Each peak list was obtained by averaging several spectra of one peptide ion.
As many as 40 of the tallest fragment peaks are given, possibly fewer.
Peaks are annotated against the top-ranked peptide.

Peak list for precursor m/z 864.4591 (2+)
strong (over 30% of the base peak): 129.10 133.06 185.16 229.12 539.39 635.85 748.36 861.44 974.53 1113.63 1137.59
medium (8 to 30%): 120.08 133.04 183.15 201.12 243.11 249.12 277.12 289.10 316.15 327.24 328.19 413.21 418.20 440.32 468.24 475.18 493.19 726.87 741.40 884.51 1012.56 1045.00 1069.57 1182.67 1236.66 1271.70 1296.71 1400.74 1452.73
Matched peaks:
m/z 133.04: imm. C(cam)
m/z 229.12: y2-H2O
m/z 327.24: b3
m/z 440.32: b4
m/z 539.39: b5
m/z 741.40: b15²⁺
m/z 884.51: b9
m/z 1012.56: b10
m/z 1069.57: b11
m/z 1182.67: b12
m/z 1296.71: b13
Proposed sequence: KVVIVGC(+57.02)GAQGLNQGLN(+0.98)
Assignment confidence: moderate, 65%
Close rivals: KVVIVGC(+57.02)GAQGLN(+0.98)QGLN - very weak, 35%
Protein's organism: Escherichia coli

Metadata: Species sampled: Escherichia coli. The fragments were produced by HCD.